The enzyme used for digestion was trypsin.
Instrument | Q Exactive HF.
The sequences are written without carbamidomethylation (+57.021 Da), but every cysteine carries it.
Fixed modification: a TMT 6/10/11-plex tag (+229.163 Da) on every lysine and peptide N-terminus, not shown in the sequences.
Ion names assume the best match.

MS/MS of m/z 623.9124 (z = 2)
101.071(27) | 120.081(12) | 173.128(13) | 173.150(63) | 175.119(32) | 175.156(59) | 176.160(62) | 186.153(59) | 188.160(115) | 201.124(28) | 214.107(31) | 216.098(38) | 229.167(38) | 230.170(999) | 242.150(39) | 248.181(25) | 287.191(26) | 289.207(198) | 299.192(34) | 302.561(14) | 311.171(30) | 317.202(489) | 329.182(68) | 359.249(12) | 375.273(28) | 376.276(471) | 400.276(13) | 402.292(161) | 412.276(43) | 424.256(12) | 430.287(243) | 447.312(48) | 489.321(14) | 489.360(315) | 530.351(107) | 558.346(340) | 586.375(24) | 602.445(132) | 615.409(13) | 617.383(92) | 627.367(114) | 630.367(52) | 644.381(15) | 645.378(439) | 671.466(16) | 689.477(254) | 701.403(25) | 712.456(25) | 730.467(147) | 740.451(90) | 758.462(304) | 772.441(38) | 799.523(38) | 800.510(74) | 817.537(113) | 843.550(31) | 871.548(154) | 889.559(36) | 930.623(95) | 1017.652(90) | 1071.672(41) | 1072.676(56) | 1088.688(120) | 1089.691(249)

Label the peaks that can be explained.
y1	376.28
y2	489.36
y3	602.45
y4	689.48
y5	817.54
y6	930.62
b1	317.20
b2	430.29
b3	558.35
b4	645.38
b5	758.46
b6	871.55
y1-NH3	359.25
y4-H2O	671.47
y5-H2O	799.52
y5-NH3	800.51
b2-H2O	412.28
b4-H2O	627.37
b5-H2O	740.45
a1	289.21
a2	402.29
a3	530.35
a4	617.38
a5	730.47
a6	843.55
internal SL-CO	173.13
internal SL	201.12
internal QS	216.10
internal LQ	242.15
internal LQS-H2O	311.17
internal LQS	329.18
immonium Q	101.07
intact tag	230.17

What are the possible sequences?
SLQSLLK
Certainty: secure, 99%

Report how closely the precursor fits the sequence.
Since the calculated m/z is 623.9104, the error works out to +3.2 ppm.

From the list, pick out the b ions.
b1, b2, b3, b4, b5 and b6.

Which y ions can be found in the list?
y1, y2, y3, y4, y5 and y6.

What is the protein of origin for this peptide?
Myosin-7 (Myh7, Q91Z83), residues 1645 to 1651.